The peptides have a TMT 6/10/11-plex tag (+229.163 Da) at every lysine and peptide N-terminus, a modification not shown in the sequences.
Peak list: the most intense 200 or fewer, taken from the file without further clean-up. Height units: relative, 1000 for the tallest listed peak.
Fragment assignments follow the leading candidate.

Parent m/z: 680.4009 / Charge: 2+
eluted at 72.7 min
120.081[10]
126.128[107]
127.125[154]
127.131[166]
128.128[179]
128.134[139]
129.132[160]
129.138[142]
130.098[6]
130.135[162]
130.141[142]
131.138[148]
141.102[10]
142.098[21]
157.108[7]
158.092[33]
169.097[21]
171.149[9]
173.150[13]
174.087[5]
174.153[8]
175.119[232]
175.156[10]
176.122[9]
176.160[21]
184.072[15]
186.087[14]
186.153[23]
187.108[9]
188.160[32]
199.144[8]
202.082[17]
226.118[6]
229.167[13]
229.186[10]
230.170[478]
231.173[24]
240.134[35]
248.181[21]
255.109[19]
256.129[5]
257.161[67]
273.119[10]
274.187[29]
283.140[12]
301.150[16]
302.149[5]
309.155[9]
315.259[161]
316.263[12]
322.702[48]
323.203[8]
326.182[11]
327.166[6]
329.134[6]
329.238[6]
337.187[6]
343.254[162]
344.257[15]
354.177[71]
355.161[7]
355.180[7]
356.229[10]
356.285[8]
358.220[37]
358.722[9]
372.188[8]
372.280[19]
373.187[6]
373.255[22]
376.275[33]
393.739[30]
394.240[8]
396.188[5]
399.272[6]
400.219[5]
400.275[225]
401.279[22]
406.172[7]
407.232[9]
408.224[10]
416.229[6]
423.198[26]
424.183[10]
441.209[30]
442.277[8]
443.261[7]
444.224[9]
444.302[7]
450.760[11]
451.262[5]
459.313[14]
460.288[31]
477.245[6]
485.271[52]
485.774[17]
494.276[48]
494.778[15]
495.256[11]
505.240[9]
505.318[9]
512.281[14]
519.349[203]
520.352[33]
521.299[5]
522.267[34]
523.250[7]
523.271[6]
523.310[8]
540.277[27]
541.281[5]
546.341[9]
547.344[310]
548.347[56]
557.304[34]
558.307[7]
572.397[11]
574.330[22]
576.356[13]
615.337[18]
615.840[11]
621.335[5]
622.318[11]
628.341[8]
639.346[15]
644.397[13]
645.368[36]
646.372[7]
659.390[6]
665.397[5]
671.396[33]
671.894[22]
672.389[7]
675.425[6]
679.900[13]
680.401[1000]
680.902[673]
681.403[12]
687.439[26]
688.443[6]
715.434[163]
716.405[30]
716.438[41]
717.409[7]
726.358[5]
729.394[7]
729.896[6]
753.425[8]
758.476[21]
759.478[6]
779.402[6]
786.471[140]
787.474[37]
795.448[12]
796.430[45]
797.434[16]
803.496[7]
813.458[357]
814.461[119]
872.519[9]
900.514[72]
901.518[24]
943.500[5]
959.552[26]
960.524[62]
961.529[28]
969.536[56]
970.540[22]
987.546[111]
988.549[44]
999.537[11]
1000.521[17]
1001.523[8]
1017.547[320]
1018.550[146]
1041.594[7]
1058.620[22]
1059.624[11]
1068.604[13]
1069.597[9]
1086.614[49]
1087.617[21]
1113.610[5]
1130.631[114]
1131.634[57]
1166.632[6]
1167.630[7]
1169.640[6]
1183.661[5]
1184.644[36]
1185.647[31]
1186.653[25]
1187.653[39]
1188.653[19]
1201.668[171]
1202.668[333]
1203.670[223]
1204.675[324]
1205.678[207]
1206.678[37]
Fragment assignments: [(175.119, "y1"), (274.187, "y2"), (373.255, "y3"), (460.288, "y4"), (574.330, "y5"), (645.368, "y6"), (716.405, "y7"), (813.458, "y8"), (407.232, "y8²⁺"), (960.524, "y9"), (1017.547, "y10"), (343.254, "b1"), (400.275, "b2"), (547.344, "b3"), (644.397, "b4"), (715.434, "b5"), (786.471, "b6"), (900.514, "b7"), (987.546, "b8"), (1086.614, "b9"), (157.108, "y1-H2O"), (158.092, "y1-NH3"), (257.161, "y2-NH3"), (356.229, "y3-NH3"), (442.277, "y4-H2O"), (443.261, "y4-NH3"), (557.304, "y5-NH3"), (628.341, "y6-NH3"), (795.448, "y8-H2O"), (796.430, "y8-NH3"), (943.500, "y9-NH3"), (999.537, "y10-H2O"), (1000.521, "y10-NH3"), (969.536, "b8-H2O"), (1068.604, "b9-H2O"), (315.259, "a1"), (372.280, "a2"), (519.349, "a3"), (687.439, "a5"), (758.476, "a6"), (872.519, "a7"), (959.552, "a8"), (1058.620, "a9"), (671.396, "precursor-H2O²⁺"), (680.401, "precursor²⁺"), (141.102, "int(PA-CO)"), (169.097, "int(PA)"), (171.149, "int(VV-CO)"), (174.087, "int(NS-CO)"), (184.072, "int(NS-H2O)"), (186.087, "int(AN)"), (187.108, "int(SV)"), (199.144, "int(VV)"), (202.082, "int(NS)"), (240.134, "int(PAA)"), (255.109, "int(ANS-H2O)"), (273.119, "int(ANS)"), (283.140, "int(NSV-H2O)"), (301.150, "int(NSV)"), (302.149, "int(GFP)"), (354.177, "int(PAAN)"), (372.188, "int(ANSV)"), (373.187, "int(GFPA)"), (400.219, "int(NSVV)"), (441.209, "int(PAANS)"), (540.277, "int(PAANSV)"), (120.081, "imm(F)"), (230.170, "intact tag"), (126.128, "reporter"), (127.125, "reporter"), (127.131, "reporter"), (128.128, "reporter"), (128.134, "reporter"), (129.132, "reporter"), (129.138, "reporter"), (130.135, "reporter"), (130.141, "reporter"), (131.138, "reporter"), (176.122, "y1 13C"), (231.173, "intact tag 13C"), (316.263, "a1 13C"), (344.257, "b1 13C"), (355.180, "int(PAAN) 13C"), (401.279, "b2 13C"), (520.352, "a3 13C"), (541.281, "int(PAANSV) 13C"), (548.347, "b3 13C"), (558.307, "y5-NH3 13C"), (646.372, "y6 13C"), (671.894, "precursor-H2O²⁺ 13C"), (672.389, "precursor-H2O²⁺ 13C2"), (680.902, "precursor²⁺ 13C"), (681.403, "precursor²⁺ 13C2"), (688.443, "a5 13C"), (716.438, "b5 13C"), (717.409, "y7 13C"), (759.478, "a6 13C"), (787.474, "b6 13C"), (797.434, "y8-NH3 13C"), (814.461, "y8 13C"), (901.518, "b7 13C"), (961.529, "y9 13C"), (970.540, "b8-H2O 13C"), (988.549, "b8 13C"), (1001.523, "y10-NH3 13C"), (1018.550, "y10 13C"), (1059.624, "a9 13C"), (1087.617, "b9 13C")]
Putative IDs: {"LGFPAANSVVR": "99%"}
Calculated mass: 1358.7873 Da
Error: -0.1 ppm
Share of listed intensity explained: 76%
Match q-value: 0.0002
Precursor neutral mass: 1358.787 Da
Residues the ladder does not order: none

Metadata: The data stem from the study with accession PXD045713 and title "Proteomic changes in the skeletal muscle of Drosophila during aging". The biological source of the sample is Drosophila melanogaster. Sample conditions: run type: fraction series; strain: w1118; material: thorax (skeletal muscle), male; mixed conditions: age 1 week and 8 weeks; fraction: 9. enzyme=trypsin. Measured on Orbitrap Fusion (HCD).